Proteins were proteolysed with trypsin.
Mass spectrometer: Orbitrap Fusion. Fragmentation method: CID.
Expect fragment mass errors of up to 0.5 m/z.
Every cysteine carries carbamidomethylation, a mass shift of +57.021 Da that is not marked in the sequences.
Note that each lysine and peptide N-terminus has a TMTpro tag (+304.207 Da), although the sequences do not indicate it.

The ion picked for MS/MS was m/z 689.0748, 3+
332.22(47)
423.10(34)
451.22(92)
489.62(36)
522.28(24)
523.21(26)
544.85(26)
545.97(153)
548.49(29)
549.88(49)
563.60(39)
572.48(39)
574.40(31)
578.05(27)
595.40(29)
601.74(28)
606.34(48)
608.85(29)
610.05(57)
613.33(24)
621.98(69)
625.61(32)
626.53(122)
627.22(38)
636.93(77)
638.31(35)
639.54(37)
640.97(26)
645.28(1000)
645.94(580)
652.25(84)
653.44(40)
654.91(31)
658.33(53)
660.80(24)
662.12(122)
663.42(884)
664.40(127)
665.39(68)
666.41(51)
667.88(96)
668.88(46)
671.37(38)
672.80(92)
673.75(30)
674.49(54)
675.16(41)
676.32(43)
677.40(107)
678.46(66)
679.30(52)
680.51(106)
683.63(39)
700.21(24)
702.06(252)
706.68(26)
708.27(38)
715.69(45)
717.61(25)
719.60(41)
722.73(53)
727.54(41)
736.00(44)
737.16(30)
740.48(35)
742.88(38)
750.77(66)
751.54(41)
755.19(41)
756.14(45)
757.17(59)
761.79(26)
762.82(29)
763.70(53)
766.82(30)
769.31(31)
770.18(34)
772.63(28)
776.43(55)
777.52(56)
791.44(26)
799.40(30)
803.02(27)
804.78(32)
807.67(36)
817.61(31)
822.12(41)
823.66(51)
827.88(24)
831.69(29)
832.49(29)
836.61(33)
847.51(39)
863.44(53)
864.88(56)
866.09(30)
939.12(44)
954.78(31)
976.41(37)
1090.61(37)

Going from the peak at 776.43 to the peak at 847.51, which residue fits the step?
The gap is 71.08, which matches alanine (A), residue mass 71.04.

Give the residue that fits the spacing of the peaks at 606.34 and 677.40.
The observed gap, 71.06, agrees with the residue mass of alanine (A), 71.04.

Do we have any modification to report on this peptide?
No, none.

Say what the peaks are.
451.22 (y1+ +K) | 663.42 (y3+ +PD) | 776.43 (y4+ +L) | 847.51 (y5+ +A) | 606.34 (b3+ +STL) | 677.40 (b4+ +A) | 863.44 (b6+ +SV) | 1090.61 (b8+ +NI) | 545.97 (b8++) | 645.28 (b10++ +QA) | 702.06 (b11++ +L) | 664.40 (y3+ M+1)

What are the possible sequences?
STLASVNIQALPDK - 99%

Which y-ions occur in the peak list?
y1, y3, y4 and y5.

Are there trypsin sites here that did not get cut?
No site was missed.

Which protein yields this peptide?
Transcription termination factor 2 (TTF2, Q9UNY4), residues 426 to 439.

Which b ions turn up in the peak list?
b3, b4, b6, b8, b10 and b11.